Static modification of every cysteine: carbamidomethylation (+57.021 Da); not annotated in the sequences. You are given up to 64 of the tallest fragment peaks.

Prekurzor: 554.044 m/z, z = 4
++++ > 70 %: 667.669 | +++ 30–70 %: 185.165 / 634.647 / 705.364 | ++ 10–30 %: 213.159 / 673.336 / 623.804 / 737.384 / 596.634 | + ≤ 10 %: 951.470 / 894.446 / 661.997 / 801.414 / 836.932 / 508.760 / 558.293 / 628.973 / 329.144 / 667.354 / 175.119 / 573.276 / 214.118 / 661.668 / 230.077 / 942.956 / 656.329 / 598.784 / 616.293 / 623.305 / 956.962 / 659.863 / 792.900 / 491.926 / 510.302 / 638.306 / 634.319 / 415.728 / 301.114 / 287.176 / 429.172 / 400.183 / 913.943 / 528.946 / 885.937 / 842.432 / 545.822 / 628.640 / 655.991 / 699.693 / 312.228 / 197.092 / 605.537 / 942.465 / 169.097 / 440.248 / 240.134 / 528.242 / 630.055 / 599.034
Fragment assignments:
- 175.119: y1
- 287.176: y4^2
- 415.728: y6^2
- 508.760: y8^2
- 573.276: y9^2
- 623.804: y10^2
- 673.336: y11^2
- 737.384: y12^2
- 491.926: y12^3
- 801.414: y13^2
- 836.932: y14^2
- 558.293: y14^3
- 894.446: y15^2
- 596.634: y15^3
- 951.470: y16^2
- 634.647: y16^3
- 667.669: y17^3
- 705.364: y18^3
- 213.159: b2
- 312.228: b3
- 942.465: y7-NH3
- 792.900: y13-NH3^2
- 885.937: y15-NH3^2
- 942.956: y16-NH3^2
- 185.165: a2
- 214.118: int VN
- 230.077: int ND
- 301.114: int NDA
- 329.144: int VND
- 400.183: int VNDA
- 429.172: int NDAQ
Best match: VLVNDAQKVTEGQ(+0.98)QERLER
How sure: 0.80
Runners-up: VLVNDAQKVTEGQQ(+0.98)ERLER (0.20)
Neutral mass: 2212.147 Da

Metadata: The sample derives from Homo sapiens. The study asks how the E3 ubiquitin ligase SMURF2 binds, ubiquitinates and regulates the transcriptional corepressor KAP1. FLAG-KAP1 was co-expressed in HEK293T cells with wild-type SMURF2, catalytically inactive SMURF2 (CG) or an empty MYC vector. FLAG-KAP1 complexes were immunoprecipitated and analysed by mass spectrometry to define the KAP1 interactome and its ubiquitination. Experimental condition: strain: HEK293T; material: cells; genotype: FLAG-KAP1 overexpression. Protease for the digest: trypsin. The mass spectrometer used was Q Exactive, with HCD as the fragmentation method.